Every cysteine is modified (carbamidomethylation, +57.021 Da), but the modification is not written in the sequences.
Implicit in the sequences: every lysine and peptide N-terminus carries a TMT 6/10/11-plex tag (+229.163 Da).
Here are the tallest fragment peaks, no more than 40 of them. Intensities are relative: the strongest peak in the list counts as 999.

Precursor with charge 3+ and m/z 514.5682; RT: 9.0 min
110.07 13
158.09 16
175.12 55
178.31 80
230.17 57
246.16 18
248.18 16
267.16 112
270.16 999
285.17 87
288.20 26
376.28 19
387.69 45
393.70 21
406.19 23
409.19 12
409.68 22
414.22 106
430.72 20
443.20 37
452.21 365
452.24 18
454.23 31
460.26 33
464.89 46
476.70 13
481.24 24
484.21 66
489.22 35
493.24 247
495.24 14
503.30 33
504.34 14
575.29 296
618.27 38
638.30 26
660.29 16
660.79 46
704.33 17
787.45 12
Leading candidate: TEDEREM[Oxidation]CAR
How sure: near certain, 99%
Modified residues: oxidation on M7
Calculated mass: 1540.6813 Da
Matched intensity: 41%
Backbone bonds with an ion: 8 of 9
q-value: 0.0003
Ions assigned: [(175.12, "y1"), (246.16, "y2"), (406.19, "y3"), (484.21, "y7++"), (460.26, "b2"), (575.29, "b3"), (704.33, "b4"), (430.72, "b5++"), (495.24, "b6++"), (158.09, "y1-NH3"), (489.22, "y4-CH4SO"), (618.27, "y5-CH4SO"), (452.21, "y7-CH4SO++"), (493.24, "precursor-CH4SO+++"), (230.17, "cleaved tag")]

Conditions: Sampled organism(s): Arabidopsis thaliana. Sample details: strain: Col-4; material: seedlings; genotype: wild type; medium: half-strength Murashige and Skoog, 1% sucrose, agar; fraction: 5. Digested with trypsin. Acquired on Orbitrap Fusion Lumos with HCD.